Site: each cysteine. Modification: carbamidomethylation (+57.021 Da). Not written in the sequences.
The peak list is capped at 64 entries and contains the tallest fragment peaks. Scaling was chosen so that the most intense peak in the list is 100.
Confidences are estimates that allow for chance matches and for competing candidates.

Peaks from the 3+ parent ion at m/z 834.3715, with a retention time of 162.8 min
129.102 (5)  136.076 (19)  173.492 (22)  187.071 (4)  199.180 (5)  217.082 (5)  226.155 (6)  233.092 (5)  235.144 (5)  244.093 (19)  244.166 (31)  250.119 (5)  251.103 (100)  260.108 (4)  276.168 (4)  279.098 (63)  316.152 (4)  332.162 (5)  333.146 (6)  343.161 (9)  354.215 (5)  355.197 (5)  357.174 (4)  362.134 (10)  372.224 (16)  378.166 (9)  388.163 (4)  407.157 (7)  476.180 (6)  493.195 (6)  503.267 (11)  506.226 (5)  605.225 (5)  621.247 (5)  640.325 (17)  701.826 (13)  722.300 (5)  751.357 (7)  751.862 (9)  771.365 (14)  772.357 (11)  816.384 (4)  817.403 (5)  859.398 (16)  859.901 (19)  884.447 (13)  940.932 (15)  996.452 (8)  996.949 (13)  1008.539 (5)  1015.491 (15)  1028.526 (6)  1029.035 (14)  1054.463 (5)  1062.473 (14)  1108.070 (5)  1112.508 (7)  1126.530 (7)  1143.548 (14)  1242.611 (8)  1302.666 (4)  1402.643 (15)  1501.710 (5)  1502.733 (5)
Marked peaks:
mz,ion
129.102,y(1)-H2O
136.076,Imm-Y
217.082,int(SE)
226.155,y(2)-H2O
244.093,int(DQ)
244.166,y(2)
251.103,a(2)
260.108,int(VC)
279.098,b(2)
316.152,int(SEV)
343.161,int(VDQ)
354.215,y(3)-H2O
355.197,y(3)-NH3
372.224,y(3)
378.166,b(3)
388.163,int(CVQ)
407.157,int(DQY)
476.180,int(SEVC)
493.195,b(4)
503.267,y(4)
506.226,int(YVDQ)
621.247,b(5)
640.325,y(5)
701.826,y(11)(2+)
751.357,y(12)(2+)
751.862,y(12)(2+) isotope
771.365,y(6)
859.398,y(14)(2+)
859.901,y(14)(2+) isotope
884.447,y(7)
940.932,y(15)(2+)
996.452,y(16)-NH3(2+)
996.949,y(16)-NH3(2+) isotope
1015.491,y(8)
1062.473,y(17)(2+)
1126.530,y(9)-NH3
1143.548,y(9)
1242.611,y(10)
1402.643,y(11)
1501.710,y(12)
Sequence: N[+0.9840]YVDQYSEVCVQMLMHMQPK 98%
Chemical formula: C107H165N27O34S4
Precursor error: +1.3 ppm
Cleavages seen: 16 of 19
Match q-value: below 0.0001
Source protein: Prosaposin (Psap, Q8BFQ1)
Protein positions: 242-261
Species: Mus musculus
Stretches of unproven order: N1-Y2, S7-E8, P19-K20

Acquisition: The material is from Mus musculus. Proteins were proteolysed with trypsin. Which instrument and fragmentation? Orbitrap Fusion Lumos and HCD.